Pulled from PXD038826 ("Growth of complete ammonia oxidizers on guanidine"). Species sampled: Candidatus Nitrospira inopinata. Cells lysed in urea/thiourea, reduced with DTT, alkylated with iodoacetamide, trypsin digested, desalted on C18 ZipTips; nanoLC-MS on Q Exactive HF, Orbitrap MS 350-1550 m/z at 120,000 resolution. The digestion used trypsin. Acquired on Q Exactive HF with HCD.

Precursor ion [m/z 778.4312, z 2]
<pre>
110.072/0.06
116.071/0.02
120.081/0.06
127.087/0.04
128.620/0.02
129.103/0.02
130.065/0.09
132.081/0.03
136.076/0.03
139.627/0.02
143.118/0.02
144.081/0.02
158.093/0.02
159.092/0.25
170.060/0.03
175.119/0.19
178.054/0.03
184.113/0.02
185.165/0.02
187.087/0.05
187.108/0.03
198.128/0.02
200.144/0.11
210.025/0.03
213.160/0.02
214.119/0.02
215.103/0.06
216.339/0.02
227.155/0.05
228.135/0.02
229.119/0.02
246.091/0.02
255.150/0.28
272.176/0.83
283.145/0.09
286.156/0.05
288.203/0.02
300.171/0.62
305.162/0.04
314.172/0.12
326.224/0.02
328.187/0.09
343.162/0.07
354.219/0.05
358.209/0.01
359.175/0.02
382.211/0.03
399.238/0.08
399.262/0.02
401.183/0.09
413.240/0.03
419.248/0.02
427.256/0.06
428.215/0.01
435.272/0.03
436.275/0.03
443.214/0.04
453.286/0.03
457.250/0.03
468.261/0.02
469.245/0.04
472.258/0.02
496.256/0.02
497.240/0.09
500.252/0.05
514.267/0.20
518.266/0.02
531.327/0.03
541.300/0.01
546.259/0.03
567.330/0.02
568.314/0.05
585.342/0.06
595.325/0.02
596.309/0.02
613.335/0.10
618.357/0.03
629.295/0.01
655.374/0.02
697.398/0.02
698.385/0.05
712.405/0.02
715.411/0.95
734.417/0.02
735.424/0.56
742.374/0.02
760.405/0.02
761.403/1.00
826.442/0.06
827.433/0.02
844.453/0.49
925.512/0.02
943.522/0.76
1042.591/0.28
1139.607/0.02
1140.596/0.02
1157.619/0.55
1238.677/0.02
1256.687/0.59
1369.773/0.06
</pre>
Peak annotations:
175.119 → y1 +R
288.203 → y2 +L
531.327 → y5 +GSV
618.357 → y6 +S
715.411 → y7 +P
358.209 → y7++
844.453 → y8 +E
943.522 → y9 +V
1042.591 → y10 +V
1157.619 → y11 +D
1256.687 → y12 +V
1369.773 → y13 +L
300.171 → b2 +WL
399.238 → b3 +V
514.267 → b4 +D
613.335 → b5 +V
712.405 → b6 +V
158.093 → y1-NH3
697.398 → y7-H2O
698.385 → y7-NH3
826.442 → y8-H2O
827.433 → y8-NH3
925.512 → y9-H2O
1139.607 → y11-H2O
1140.596 → y11-NH3
1238.677 → y12-H2O
496.256 → b4-H2O
595.325 → b5-H2O
272.176 → a2
585.342 → a5
185.165 → internal LV-CO
187.108 → internal SV
213.160 → internal LV
215.103 → internal VD
229.119 → internal VE
314.172 → internal VDV
328.187 → internal LVD
413.240 → internal VDVV
427.256 → internal LVDV
428.215 → internal PSGSV
443.214 → internal DVVE
541.300 → internal PSGSVL
159.092 → Imm-W
Plausible peptides: {"WLVDVVEPSGSVLR": "firm, 99%"}
Chemical formula: C71H114N18O21
Calculated mass: 1554.8406 Da
Explained intensity: 65%
Protein match: Uncharacterized protein (NITINOP_2019, A0A0S4KT89)
Protein positions: 138-151
Measured neutral mass: 1554.848 Da
Order not shown by the fragments: G10-V12